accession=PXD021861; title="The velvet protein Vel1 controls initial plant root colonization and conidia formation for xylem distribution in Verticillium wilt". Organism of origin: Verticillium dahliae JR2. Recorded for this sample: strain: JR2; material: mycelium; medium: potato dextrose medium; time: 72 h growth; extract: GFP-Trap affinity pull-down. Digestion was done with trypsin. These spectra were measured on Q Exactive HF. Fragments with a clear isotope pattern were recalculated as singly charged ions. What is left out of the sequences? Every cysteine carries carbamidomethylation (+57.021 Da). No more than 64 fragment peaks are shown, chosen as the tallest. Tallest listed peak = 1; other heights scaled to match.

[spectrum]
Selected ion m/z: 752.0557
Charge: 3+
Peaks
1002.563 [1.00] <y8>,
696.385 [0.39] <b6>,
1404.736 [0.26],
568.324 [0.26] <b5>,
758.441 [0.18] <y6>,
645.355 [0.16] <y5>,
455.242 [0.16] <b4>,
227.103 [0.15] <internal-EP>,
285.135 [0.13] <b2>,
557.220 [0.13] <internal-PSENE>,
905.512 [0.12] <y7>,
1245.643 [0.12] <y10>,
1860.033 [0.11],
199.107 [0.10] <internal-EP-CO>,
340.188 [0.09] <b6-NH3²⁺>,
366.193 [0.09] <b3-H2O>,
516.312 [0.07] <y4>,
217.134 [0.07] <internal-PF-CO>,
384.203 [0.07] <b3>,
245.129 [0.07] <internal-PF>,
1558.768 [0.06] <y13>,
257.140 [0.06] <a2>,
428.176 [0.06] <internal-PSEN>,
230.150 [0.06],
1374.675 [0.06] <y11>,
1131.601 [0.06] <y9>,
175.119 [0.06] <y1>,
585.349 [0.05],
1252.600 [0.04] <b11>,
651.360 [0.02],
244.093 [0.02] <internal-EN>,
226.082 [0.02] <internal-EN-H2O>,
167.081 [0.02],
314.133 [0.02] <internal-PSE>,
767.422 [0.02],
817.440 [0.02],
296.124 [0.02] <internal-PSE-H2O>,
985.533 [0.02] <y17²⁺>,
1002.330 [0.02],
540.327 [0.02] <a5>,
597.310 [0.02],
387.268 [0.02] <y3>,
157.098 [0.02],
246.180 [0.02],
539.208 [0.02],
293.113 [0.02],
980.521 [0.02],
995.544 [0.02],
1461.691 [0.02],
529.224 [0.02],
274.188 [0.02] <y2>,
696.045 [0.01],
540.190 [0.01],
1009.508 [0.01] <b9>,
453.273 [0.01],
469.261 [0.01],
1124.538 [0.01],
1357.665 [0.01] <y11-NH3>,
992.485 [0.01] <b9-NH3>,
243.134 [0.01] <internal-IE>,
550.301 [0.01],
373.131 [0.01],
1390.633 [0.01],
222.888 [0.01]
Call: HFVALQPSENEPFIEEIVR 99%
Calculated mass: 2253.1430 Da | Precursor error: +1.0 ppm | Share of listed intensity explained: 82% | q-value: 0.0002 | Source protein: Importin N-terminal domain-containing protein (BJF96_g6232, A0A444RYN2) | Organism: Verticillium dahliae | Neutral mass: 2253.145 Da